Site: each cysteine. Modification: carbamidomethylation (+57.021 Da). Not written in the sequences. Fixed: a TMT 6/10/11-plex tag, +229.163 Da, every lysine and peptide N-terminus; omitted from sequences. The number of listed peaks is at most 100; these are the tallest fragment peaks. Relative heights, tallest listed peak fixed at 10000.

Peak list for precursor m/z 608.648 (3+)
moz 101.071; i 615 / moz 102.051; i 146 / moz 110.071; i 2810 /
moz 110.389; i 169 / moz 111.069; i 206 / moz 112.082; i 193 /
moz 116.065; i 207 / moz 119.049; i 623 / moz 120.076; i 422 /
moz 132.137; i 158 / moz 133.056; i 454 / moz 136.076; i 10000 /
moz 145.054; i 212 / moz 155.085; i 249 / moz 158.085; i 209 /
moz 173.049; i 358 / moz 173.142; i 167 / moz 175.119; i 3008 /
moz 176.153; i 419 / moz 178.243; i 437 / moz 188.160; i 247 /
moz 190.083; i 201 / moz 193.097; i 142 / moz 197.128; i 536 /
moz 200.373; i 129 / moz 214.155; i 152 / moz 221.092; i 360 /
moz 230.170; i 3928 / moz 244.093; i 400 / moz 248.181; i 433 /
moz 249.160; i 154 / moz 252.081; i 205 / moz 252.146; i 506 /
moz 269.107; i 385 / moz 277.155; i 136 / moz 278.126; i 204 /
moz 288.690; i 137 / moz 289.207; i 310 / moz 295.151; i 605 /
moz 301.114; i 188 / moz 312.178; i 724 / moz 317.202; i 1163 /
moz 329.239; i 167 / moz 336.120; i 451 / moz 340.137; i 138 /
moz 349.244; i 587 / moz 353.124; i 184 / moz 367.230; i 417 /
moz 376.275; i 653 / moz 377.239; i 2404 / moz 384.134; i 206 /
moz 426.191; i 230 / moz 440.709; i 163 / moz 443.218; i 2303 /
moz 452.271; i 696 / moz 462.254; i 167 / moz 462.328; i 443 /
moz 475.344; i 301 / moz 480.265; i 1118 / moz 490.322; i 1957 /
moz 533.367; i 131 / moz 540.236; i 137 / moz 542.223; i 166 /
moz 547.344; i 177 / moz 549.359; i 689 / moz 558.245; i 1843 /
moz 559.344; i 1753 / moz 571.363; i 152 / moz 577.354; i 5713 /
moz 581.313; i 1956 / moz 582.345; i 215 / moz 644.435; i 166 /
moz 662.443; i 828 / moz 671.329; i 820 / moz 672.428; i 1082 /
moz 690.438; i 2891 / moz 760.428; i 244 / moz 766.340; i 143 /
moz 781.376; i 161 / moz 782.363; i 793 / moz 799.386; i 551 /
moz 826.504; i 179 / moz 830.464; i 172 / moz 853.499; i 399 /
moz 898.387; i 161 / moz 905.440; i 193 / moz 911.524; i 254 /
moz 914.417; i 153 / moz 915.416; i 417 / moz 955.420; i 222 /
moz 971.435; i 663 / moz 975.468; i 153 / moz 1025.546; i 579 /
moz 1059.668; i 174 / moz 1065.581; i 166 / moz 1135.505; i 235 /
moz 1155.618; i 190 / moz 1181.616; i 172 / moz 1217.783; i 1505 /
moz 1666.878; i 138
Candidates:
* FLSLYGDQIDMHR, 0.99
Modifications: only the fixed ones
Formula: C79[13C]4H127N20[15N]O23S
Bonds covered: 12 of 12
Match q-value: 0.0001
Taxon: Homo sapiens
Precursor neutral mass: 1822.922 Da
Peak assignments: 175.12 is y1+, 312.18 is y2+, 443.22 is y3+, 558.25 is y4+, 671.33 is y5+, 799.39 is y6+, 914.42 is y7+, 971.44 is y8+, 377.24 is b1+, 490.32 is b2+, 577.35 is b3+, 690.44 is b4+, 853.50 is b5+, 1025.55 is b7+, 295.15 is y2-NH3+, 426.19 is y3-NH3+, 540.24 is y4-H2O+, 781.38 is y6-H2O+, 782.36 is y6-NH3+, 559.34 is b3-H2O+, 672.43 is b4-H2O+, 349.24 is a1+, 462.33 is a2+, 549.36 is a3+, 662.44 is a4+, 193.10 is YG-CO internal, 221.09 is YG internal, 244.09 is DQ internal, 249.16 is LY-CO internal, 269.11 is MH internal, 277.16 is LY internal, 301.11 is GDQ internal, 336.12 is YGD internal, 384.13 is DMH internal, 101.07 is Q immonium, 110.07 is H immonium, 136.08 is Y immonium, 230.17 is whole tag

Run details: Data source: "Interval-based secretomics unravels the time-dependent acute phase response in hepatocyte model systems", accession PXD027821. Sample origin: Homo sapiens. Proteins were cut into peptides with trypsin. Acquisition instrument: Q Exactive.